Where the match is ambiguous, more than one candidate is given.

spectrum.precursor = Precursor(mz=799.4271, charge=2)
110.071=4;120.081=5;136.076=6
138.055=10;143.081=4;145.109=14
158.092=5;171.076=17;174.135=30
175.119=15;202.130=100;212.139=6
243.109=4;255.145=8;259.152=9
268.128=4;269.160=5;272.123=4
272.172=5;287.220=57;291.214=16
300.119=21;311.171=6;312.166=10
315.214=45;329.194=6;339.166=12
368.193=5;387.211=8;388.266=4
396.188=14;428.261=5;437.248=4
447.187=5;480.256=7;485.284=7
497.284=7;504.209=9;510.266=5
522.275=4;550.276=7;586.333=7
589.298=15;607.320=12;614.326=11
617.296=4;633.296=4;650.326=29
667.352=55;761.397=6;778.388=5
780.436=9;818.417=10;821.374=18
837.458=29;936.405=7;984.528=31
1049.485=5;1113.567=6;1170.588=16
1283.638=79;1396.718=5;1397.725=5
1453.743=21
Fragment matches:
| m/z | ion |
|---|---|
| 120.081 | immonium F |
| 143.081 | internal P[Oxidation]G-CO |
| 145.109 | intact tag |
| 158.092 | y1-NH3+ |
| 171.076 | internal P[Oxidation]G |
| 174.135 | a1+ |
| 175.119 | y1+ |
| 202.130 | b1+ |
| 255.145 | y2-NH3+ |
| 268.128 | internal P[Oxidation]GP |
| 272.172 | y2+ |
| 287.220 | a2+ |
| 300.119 | internal P[Oxidation]GE |
| 312.166 | y3-NH3+ |
| 315.214 | b2+ |
| 329.194 | y3+ |
| 339.166 | internal P[Oxidation]GPA |
| 396.188 | internal P[Oxidation]GPAG |
| 428.261 | b3+ |
| 447.187 | internal P[Oxidation]GEF |
| 480.256 | y5-NH3+ |
| 485.284 | b4+ |
| 497.284 | y5+ |
| 504.209 | internal P[Oxidation]GEFG |
| 586.333 | a5+ |
| 614.326 | b5+ |
| 617.296 | internal P[Oxidation]GEFGL |
| 650.326 | y7-NH3+ |
| 667.352 | y7+ |
| 761.397 | b6+ |
| 780.436 | y8+ |
| 818.417 | b7+ |
| 837.458 | y9+ |
| 984.528 | y10+ |
| 1113.567 | y11+ |
| 1170.588 | y12+ |
| 1283.638 | y13+ |
| 1396.718 | y14+ |
| 1397.725 | y14+ 13C |
ID: [iTRAQ4plex]-GLP[Oxidation]GEFGLP[Oxidation]GPAGPR
Assignment confidence: leaning

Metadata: Source organism: Mus musculus. Sample details: material: sperm; itraq mix: Cmtm4 knockout and wild type. Proteins were digested with trypsin. Acquired on Q Exactive.